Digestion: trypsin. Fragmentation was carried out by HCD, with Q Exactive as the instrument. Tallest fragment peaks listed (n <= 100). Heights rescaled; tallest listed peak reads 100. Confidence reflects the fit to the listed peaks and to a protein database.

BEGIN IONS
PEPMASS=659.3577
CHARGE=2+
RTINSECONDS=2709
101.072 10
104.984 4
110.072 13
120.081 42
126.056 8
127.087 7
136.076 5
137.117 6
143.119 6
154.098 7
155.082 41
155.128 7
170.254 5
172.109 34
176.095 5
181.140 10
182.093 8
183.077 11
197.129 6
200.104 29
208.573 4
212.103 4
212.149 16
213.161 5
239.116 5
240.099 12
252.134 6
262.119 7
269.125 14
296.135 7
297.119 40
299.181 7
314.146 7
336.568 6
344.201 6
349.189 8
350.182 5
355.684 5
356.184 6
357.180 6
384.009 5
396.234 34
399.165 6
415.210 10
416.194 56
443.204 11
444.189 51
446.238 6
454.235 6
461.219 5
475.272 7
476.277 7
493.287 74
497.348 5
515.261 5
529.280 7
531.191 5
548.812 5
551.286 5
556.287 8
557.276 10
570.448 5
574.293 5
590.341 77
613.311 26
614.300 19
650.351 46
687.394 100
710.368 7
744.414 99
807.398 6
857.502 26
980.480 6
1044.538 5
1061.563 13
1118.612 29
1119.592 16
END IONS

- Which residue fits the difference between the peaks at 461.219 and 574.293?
  Subtraction gives 113.074, which matches the residue mass of leucine or isoleucine (L/I) (113.084).

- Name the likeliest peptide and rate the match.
  - QAGGFLGPPPPSGK(+8.01) | 99%

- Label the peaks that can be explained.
  a1 101.072, Imm-F 120.081, int GP-CO 127.087, y1-H2O 137.117, int GP 155.082, y1 155.128, a2 172.109, b2-H2O 182.093, b2-NH3 183.077, b2 200.104, y2 212.149, b3-H2O 239.116, b3-NH3 240.099, int GPP 252.134, int GGF 262.119, b4-H2O 296.135, b4-NH3 297.119, y3 299.181, b4 314.146, y7++ 344.201, int GPPP 349.189, y4 396.234, b5-H2O 443.204, b5-NH3 444.189, b5 461.219, y5-H2O 475.272, y5 493.287, b6-H2O 556.287, b6-NH3 557.276, b6 574.293, y6 590.341, b7-H2O 613.311, b7-NH3 614.300, prec-H2O++ 650.351, y7 687.394, b8-H2O 710.368, y8 744.414, y9 857.502, y12 1118.612

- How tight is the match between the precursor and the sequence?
  The m/z should be 659.3557 in theory, so the error is +3.0 ppm.

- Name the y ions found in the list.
  y1, y2, y3, y4, y5, y6, y7, y8, y9 and y12.